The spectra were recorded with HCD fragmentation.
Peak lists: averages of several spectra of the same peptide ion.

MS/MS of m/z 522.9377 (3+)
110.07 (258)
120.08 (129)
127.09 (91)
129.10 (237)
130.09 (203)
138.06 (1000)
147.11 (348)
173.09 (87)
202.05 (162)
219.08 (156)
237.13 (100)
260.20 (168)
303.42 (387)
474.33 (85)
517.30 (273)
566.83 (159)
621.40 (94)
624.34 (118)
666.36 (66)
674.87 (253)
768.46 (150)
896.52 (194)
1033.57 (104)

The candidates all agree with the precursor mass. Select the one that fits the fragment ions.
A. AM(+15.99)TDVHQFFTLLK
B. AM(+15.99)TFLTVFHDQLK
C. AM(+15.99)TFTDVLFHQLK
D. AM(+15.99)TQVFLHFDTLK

Best fit: A

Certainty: 0.99
Identified fragments:
* 147.11 = y1 +K
* 260.20 = y2 +L
* 474.33 = y4 +TL
* 621.40 = y5 +F
* 768.46 = y6 +F
* 896.52 = y7 +Q
* 517.30 = y8 2+ +H
* 566.83 = y9 2+ +V
* 624.34 = y10 2+ +D
* 674.87 = y11 2+ +T
* 219.08 = b2 +AM(+15.99)
* 129.10 = y1-H2O
* 130.09 = y1-NH3
* 666.36 = y11-NH3 2+
* 237.13 = int VH
* 110.07 = imm. H
* 120.08 = imm. F